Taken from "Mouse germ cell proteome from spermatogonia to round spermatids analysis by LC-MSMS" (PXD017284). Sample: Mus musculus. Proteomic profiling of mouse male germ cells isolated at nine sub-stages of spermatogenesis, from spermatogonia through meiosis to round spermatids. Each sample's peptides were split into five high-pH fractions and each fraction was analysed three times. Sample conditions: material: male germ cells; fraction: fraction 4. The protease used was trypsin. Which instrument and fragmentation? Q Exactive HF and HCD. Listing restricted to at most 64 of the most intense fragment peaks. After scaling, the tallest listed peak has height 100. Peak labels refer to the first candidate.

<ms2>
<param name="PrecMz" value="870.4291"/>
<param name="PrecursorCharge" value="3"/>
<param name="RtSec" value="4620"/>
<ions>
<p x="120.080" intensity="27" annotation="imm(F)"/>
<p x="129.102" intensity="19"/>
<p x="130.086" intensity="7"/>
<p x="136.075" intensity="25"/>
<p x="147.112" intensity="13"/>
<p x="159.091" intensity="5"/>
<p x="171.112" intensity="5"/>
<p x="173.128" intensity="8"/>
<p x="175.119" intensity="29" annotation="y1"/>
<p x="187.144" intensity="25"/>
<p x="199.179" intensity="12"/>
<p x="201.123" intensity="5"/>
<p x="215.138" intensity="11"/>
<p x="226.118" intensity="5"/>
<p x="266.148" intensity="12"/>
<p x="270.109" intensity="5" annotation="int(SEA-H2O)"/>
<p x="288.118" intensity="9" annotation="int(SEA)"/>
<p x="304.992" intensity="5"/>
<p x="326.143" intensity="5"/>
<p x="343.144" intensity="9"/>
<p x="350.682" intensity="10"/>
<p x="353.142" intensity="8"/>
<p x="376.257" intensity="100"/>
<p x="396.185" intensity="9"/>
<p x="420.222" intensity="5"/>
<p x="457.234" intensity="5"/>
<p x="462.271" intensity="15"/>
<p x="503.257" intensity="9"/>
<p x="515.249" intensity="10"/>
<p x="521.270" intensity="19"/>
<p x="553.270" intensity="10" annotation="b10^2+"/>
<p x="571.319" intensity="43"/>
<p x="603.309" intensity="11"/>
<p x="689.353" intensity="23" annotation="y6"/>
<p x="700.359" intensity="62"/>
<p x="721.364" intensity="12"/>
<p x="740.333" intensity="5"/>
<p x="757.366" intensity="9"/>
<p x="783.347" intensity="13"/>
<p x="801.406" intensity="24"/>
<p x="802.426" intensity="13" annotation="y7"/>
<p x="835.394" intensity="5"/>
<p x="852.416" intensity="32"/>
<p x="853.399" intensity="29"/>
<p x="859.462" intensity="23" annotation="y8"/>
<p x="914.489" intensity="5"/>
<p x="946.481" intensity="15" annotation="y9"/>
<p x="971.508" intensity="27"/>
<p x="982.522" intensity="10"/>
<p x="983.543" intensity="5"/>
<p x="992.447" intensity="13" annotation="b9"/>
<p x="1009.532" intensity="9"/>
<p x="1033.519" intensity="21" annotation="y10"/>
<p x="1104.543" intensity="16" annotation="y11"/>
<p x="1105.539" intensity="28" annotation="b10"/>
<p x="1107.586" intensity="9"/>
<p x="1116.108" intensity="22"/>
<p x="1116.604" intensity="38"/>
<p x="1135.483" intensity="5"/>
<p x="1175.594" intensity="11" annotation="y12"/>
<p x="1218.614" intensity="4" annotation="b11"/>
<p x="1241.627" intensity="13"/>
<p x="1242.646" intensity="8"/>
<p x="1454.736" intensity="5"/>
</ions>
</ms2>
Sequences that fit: {"FMDGDKNIAIISEAASSGISLQADR": "90%"}
Monoisotopic mass: 2608.2803 Da
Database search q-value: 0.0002
Protein: Protein strawberry notch homolog 1 (Sbno1, Q689Z5)
Protein positions: 925-949
Protein's organism: Mus musculus
Order not shown by the fragments: F1-A9, S12-E13, S20-D24